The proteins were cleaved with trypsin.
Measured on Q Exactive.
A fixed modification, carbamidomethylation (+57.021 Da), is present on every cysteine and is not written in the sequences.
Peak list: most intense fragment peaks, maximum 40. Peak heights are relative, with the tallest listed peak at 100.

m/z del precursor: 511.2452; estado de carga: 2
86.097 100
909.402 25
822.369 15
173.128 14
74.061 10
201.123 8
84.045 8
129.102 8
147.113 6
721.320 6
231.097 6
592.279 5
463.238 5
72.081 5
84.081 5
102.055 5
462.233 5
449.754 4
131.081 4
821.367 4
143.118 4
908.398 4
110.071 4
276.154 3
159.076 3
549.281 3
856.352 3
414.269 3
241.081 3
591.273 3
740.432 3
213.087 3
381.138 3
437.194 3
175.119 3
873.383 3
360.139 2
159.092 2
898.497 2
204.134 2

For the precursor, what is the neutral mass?
It comes to 1020.476 Da, via (m/z − 1.00728) × 2.

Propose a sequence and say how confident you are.
1. ISTEEWEK (prob. 0.99)

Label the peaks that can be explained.
L/I immonium 86.097
a2 173.128
T immonium 74.061
b2 201.123
E-H2O immonium 84.045
y1-H2O 129.102
y1 147.113
internal TE 231.097
K-NH3 immonium 84.081
E immonium 102.055
y3 462.233
y6 821.367
y7 908.398
y2 276.154
y4 591.273
internal TE-H2O 213.087
internal TEE 360.139
W immonium 159.092

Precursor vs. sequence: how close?
The theoretical m/z is 511.2455, which gives an error of -0.5 ppm.

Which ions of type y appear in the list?
y1, y2, y3, y4, y6 and y7.

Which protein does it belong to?
Branched-chain-amino-acid aminotransferase (RAM_11100, A0A9R0U7N7), residues 260 to 267.

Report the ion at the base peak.
m/z 86.097 is assigned as L/I immonium, that is, the immonium ion of leucine or isoleucine.